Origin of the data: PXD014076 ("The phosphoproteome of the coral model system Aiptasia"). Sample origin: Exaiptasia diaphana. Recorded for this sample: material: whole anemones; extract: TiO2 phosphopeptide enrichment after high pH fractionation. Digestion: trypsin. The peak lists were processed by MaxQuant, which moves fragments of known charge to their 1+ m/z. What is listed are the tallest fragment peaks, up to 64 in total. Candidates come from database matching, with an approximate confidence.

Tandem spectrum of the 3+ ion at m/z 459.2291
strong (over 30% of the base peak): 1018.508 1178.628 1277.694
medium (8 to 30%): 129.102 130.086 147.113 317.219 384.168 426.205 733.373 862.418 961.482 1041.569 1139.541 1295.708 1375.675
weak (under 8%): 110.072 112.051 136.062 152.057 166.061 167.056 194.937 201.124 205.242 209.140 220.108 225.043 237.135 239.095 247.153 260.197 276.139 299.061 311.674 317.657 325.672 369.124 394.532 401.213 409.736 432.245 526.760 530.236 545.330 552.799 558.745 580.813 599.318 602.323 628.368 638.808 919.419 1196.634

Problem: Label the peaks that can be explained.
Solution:
- y1 +K, 147.113
- y2 +L, 260.197
- y3 +G, 317.219
- y4 +D, 432.245
- y5 +L, 545.330
- y9, 1139.541
- y10^2 +H, 638.808
- y10^3, 426.205
- b2 +VH, 237.135
- b5^2 +RQE, 325.672
- b8^2 +T[+79.9663]LD, 530.236
- b9^2 +G, 558.745
- y1-H2O, 129.102
- y1-NH3, 130.086
- y6-H3PO4, 628.368
- y9-H3PO4, 1041.569
- y10-H3PO4, 1178.628
- b6-H3PO4, 733.373
- b8-H3PO4, 961.482
- b9-H3PO4, 1018.508
- a2, 209.140
- precursor, 1375.675
- imm H, 110.072

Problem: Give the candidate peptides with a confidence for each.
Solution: VHRQET[+79.9663]LDGLK - firm